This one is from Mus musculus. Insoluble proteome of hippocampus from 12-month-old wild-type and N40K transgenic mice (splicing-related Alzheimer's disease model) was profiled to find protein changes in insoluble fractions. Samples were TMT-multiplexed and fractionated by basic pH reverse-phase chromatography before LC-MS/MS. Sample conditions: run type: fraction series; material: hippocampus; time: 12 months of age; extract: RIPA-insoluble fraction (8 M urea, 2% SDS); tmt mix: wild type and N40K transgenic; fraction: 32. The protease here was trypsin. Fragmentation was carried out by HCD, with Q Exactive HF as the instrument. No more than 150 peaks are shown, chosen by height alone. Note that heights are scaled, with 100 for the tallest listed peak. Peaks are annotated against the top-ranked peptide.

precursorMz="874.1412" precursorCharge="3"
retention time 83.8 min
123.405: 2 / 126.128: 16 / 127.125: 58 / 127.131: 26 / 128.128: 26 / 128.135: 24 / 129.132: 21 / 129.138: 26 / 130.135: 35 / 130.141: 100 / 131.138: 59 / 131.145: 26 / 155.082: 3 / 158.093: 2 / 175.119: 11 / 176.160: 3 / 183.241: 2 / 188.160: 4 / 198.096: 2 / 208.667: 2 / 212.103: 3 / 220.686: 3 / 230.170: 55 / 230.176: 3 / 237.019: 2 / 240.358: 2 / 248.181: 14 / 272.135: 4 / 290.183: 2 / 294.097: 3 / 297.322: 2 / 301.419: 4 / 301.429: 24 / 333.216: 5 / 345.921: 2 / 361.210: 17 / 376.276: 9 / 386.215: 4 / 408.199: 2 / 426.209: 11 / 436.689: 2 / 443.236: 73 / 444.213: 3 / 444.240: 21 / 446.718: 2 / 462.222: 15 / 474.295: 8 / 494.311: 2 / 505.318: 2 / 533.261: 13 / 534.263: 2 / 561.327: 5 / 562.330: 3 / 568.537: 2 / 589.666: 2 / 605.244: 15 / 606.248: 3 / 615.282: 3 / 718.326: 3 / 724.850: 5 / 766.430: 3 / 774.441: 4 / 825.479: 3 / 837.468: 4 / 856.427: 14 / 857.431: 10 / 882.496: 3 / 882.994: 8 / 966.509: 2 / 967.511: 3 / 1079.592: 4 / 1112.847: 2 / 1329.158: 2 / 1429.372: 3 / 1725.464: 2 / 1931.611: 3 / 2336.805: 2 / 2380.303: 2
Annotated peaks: 175.119 -> y1 +R, 386.215 -> y4 +PGG, 443.236 -> y5 +G, 615.282 -> y7 +GD, 856.427 -> y9 +LQ, 361.210 -> b1 +[TMT6plex]-M, 474.295 -> b2 +L, 561.327 -> b3 +S, 774.441 -> b5 +VN, 882.496 -> b12(2+), 158.093 -> y1-NH3, 272.135 -> y3-NH3, 426.209 -> y5-NH3, 333.216 -> a1, 212.103 -> int GPG, 230.170 -> whole tag, 126.128 -> reporter ion, 127.125 -> reporter ion, 127.131 -> reporter ion, 128.128 -> reporter ion, 128.135 -> reporter ion, 129.132 -> reporter ion, 129.138 -> reporter ion, 130.135 -> reporter ion, 130.141 -> reporter ion, 131.138 -> reporter ion, 131.145 -> reporter ion, 444.240 -> y5 iso1, 562.330 -> b3 iso1, 857.431 -> y9 iso1, 882.994 -> b12(2+) iso1
Proposed peptide: [TMT6plex]-MLSVNK[TMT6plex]SVSMLDLQGDGPGGR via the M+1 peak (prob. 90%)
Modifications: a TMT 6/10/11-plex tag on the N-terminus and a TMT 6/10/11-plex tag on K6 | Molecular formula: C105[13C]8H193N29[15N]2O35S2 | Calculated mass: 2618.3926 Da | Matched intensity: 78% | Cleavages seen: 9 of 20 | Precursor neutral mass: 2619.402 Da (M+1 peak) | Order taken from the database: V4-N5, K6-D12, L13-Q14, G15-D16, P18-G20